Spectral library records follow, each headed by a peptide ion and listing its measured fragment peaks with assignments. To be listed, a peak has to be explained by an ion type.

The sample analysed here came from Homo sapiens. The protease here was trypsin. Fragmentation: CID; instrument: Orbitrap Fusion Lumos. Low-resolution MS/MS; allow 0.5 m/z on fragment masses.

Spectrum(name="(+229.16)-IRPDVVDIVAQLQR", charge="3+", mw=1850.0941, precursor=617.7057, mzs=np.array([513.16, 356.36, 569.73, 827.53, 718.64, 544.22, 714.42, 654.64, 598.35, 1140.67, 775.20, 596.45, 715.46, 942.55, 416.23, 482.32]), intensities=np.array([999, 539, 220, 205, 134, 104, 98, 89, 71, 60, 52, 49, 46, 39, 34, 32]), ion=["b7^2+", "b4^2+", "b8^2+", "y7", "b11^2+", "y4", "y6", "b10^2+", "y5-NH3", "y10", "b12^2+", "b3", "y6 isotope", "y8", "y3", "b2-NH3"])
ID confidence: 99%

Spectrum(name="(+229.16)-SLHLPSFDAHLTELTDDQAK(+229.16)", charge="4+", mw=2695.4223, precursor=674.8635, mzs=np.array([774.82, 376.28, 447.31, 708.36, 597.99, 631.63, 1009.42, 946.96, 1061.89, 575.36, 1004.34, 567.36, 448.31, 377.27, 690.39, 558.31, 805.43, 680.40, 759.57, 786.04, 906.55]), intensities=np.array([999, 630, 560, 509, 233, 190, 150, 149, 134, 126, 124, 112, 111, 100, 80, 75, 71, 68, 62, 60, 39]), ion=["b12^2+ or b19^3+", "y1", "y2", "b17^3+", "b14^3+", "b15^3+", "y16^2+", "b15^2+", "b17^2+", "y3", "b16^2+", "b3", "y2 isotope", "y1 isotope", "y4", "y3-NH3", "y5", "b4", "b5-H2O", "y12^2+", "y6"])
ID confidence: 99%

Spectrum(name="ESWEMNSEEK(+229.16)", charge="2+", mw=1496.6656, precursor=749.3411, mzs=np.array([835.40, 505.30, 721.35, 966.49, 376.28, 514.20, 634.34, 740.46, 641.26, 1095.44, 722.51, 645.19, 385.12, 532.15, 1122.33, 846.32, 818.40, 663.19, 993.30, 1104.32, 777.20, 949.38, 976.35, 817.44, 759.17, 703.30, 975.25, 1105.24, 864.24, 548.20, 403.15, 977.39, 504.26, 948.41]), intensities=np.array([999, 826, 782, 776, 593, 477, 464, 448, 431, 327, 289, 228, 213, 204, 202, 195, 189, 183, 147, 138, 130, 122, 120, 100, 94, 93, 92, 87, 86, 67, 61, 59, 57, 56]), ion=["y5", "y2", "y4", "y6", "y1", "b4-H2O", "y3", "precursor-H2O^2+", "y8^2+", "y7", "y4 isotope", "b5-H2O", "b3-H2O", "b4", "b9", "b7-H2O", "y5-NH3", "b5", "b8", "b9-H2O", "b6", "y6-NH3", "b8-NH3", "y5-H2O", "b6-H2O", "y4-H2O", "b8-H2O", "b9-H2O isotope", "b7", "y7^2+", "b3", "b8-NH3 isotope", "a4", "y6-H2O"])
ID confidence: 99%